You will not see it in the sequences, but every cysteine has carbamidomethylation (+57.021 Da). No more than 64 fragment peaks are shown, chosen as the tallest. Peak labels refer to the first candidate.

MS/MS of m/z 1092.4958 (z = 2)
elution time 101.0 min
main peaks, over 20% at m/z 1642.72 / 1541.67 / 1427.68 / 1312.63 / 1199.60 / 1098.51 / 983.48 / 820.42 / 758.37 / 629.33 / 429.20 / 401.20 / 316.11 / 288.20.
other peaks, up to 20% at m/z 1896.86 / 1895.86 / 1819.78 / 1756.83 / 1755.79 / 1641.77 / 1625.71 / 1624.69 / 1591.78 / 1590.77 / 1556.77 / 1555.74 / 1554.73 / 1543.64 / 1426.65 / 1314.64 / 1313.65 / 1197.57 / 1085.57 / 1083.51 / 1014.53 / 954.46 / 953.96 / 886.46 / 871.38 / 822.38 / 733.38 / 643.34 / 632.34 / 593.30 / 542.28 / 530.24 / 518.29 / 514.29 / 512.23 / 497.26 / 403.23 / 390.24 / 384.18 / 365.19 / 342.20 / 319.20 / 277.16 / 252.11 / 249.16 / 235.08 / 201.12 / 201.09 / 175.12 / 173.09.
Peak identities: 319.20 y3 +TAK; 390.24 y4 +A; 518.29 y5 +Q; 632.34 y6 +N; 733.38 y7 +T; 820.42 y8 +S; 983.48 y9 +Y; 1098.51 y10 +D; 1197.57 y11 +V; 1426.65 y13 +ND; 1541.67 y14 +N[+0.9840]; 1642.72 y15 +T; 1755.79 y16 +I; 201.09 b2 +AE; 316.11 b3 +D; 429.20 b4 +L; 542.28 b5 +I; 643.34 b6 +T; 201.12 y2-NH3; 1624.69 y15-H2O; 1625.71 y15-NH3; 173.09 a2; 401.20 a4; 514.29 a5; 342.20 int(DLI)
Assignment: AEDLITN[+0.9840]NDVDYSTNQATAK, confident, 98%
Modified residues: deamidation on N7
Formula: C90H142N24O39
Calculated mass: 2182.9866 Da
Explained intensity: 53%
Bonds covered: 15 of 19
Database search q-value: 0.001
Organism: Helicobacter pylori
Precursor neutral mass: 2182.977 Da
Residues the ladder does not order: A1-E2, N8-D9, T18-K20

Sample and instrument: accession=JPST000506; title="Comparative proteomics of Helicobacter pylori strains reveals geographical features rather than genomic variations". The sample: organism: Helicobacter pylori. Proteins were subjected to digestion with trypsin.